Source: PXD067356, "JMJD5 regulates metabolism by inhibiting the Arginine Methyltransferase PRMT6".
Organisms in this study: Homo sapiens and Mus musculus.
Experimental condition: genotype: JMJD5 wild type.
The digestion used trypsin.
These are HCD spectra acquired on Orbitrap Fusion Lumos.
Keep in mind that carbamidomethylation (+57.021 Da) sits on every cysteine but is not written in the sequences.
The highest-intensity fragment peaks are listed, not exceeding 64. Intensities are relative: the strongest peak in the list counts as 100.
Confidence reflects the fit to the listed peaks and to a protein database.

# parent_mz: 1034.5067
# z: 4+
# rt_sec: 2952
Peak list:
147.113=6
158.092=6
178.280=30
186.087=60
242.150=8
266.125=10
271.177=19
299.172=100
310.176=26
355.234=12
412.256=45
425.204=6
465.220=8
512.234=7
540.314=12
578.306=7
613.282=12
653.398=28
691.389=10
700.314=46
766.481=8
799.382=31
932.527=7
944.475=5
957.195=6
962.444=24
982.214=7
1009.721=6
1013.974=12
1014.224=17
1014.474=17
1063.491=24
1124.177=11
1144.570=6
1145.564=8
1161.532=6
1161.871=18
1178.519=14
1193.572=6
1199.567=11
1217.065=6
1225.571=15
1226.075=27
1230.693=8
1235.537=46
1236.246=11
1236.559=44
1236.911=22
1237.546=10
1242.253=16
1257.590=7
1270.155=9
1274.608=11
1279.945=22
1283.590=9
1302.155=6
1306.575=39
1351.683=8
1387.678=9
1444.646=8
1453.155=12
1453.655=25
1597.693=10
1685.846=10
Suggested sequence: (+43.01)-AALLQLLAQHQPQDDPKREGGIDYQAGDTYVSTSDYK (confidence 90%)
Mods: carbamylation on the N-terminus; Elemental formula: C179H276N50O63; Share of listed intensity explained: 68%; Backbone bonds with an ion: 21 of 36; Organism: Homo sapiens; Observed mass: 4133.998 Da; Order not fixed by the main ion series: A1-A2, A8-Q11, P12-D15, P16-D23, Y24-Q25
Marked peaks: 147.11 y1, 158.09 a2, 186.09 b2, 242.15 internal-LQ, 266.13 internal-QH, 271.18 a3, 299.17 b3, 310.18 y2, 355.23 internal-LLQ, 412.26 b4, 425.20 y3, 465.22 internal-AQHQ, 512.23 y4, 540.31 b5, 613.28 y5, 653.40 b6, 700.31 y6, 766.48 b7, 799.38 y7, 962.44 y8, 1063.49 y9, 1161.53 y31+++, 1161.87 y31+++ iso1, 1178.52 y10, 1217.07 y22-NH3++, 1225.57 y22++, 1226.08 y22++ iso1, 1230.69 b11, 1235.54 y11, 1306.58 y12, 1444.65 y26-NH3++, 1453.16 y26++, 1453.66 y26++ iso1, 1597.69 y14, 1685.85 b15